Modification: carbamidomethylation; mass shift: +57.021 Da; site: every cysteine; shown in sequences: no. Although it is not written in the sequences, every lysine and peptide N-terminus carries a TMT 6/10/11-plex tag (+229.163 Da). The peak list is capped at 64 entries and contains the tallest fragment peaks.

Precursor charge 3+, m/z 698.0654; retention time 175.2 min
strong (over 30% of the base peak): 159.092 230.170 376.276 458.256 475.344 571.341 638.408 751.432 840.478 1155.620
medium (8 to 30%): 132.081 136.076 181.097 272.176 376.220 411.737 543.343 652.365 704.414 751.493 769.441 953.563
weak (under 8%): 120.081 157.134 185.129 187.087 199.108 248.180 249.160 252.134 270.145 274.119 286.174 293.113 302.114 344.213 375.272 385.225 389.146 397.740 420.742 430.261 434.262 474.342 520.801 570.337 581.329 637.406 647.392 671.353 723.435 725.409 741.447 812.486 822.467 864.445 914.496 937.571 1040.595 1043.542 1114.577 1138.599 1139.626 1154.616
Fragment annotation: [(376.276, "y1 +K"), (475.344, "y2 +V"), (638.408, "y3 +Y"), (751.493, "y4 +L"), (937.571, "y5 +W"), (1139.626, "y7 +SD"), (344.213, "b1 +N"), (458.256, "b2 +N"), (571.341, "b3 +L"), (769.441, "b5 +PT"), (840.478, "b6 +A"), (953.563, "b7 +I"), (1040.595, "b8 +S"), (1155.620, "b9 +D"), (751.432, "b5-H2O"), (822.467, "b6-H2O"), (1138.599, "b9-NH3"), (430.261, "a2"), (543.343, "a3"), (741.447, "a5"), (812.486, "a6"), (157.134, "int. AI-CO"), (181.097, "int. PT-H2O"), (185.129, "int. AI"), (199.108, "int. PT"), (252.134, "int. PTA-H2O"), (270.145, "int. PTA"), (274.119, "int. DW-CO"), (286.174, "int. TAI"), (302.114, "int. DW"), (376.220, "int. LYV"), (389.146, "int. SDW"), (136.076, "Y immonium"), (159.092, "W immonium"), (230.170, "tag ion")]
Rank 1: NNLPTAISDWLYVK
Estimated confidence: 99%
Other possibilities: nothing close
Modified residues: only the fixed ones
Formula: C92[13C]8H156N20[15N]2O26
Precursor mass error: -1.3 ppm
Matched intensity: 83%
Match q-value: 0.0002
Protein: Flavin-containing monooxygenase 3 (FMO3, P31513)

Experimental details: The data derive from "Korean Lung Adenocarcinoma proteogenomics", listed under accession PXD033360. The analysed material came from Homo sapiens. Recorded for this sample: material: lung tissue; clinical group: never-smoker lung adenocarcinoma without EGFR or ALK alteration; extract: tryptic peptides, high-pH reversed-phase fraction, global proteome; fraction: 19. enzyme=trypsin. Setup: Q Exactive, HCD.